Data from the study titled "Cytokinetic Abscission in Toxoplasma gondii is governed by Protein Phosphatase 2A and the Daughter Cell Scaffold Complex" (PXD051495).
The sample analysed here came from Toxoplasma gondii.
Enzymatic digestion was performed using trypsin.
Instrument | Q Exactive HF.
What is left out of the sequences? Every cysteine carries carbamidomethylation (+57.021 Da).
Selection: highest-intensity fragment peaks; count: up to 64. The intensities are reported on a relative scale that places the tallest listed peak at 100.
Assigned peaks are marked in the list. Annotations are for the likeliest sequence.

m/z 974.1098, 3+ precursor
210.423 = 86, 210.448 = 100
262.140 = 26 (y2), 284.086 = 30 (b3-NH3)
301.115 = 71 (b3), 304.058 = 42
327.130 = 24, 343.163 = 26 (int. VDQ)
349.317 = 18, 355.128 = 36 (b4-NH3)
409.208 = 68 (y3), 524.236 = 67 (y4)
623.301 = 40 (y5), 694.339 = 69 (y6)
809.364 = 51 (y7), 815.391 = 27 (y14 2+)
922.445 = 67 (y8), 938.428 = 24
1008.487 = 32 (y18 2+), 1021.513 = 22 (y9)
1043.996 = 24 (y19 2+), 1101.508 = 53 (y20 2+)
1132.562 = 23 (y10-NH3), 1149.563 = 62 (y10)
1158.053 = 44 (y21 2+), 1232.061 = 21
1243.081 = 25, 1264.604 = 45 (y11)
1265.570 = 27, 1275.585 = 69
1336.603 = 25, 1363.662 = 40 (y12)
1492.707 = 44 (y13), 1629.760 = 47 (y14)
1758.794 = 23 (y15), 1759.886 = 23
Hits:
- GQDASM(ox)LDASAVEHEVDQVLDAVDFDK 0.99
Modified residues: oxidation on M6 | Chemical formula: C122H190N32O49S | Calculated monoisotopic mass: 2919.3080 Da | Matched intensity: 68% | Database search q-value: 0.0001 | Measured neutral mass: 2919.308 Da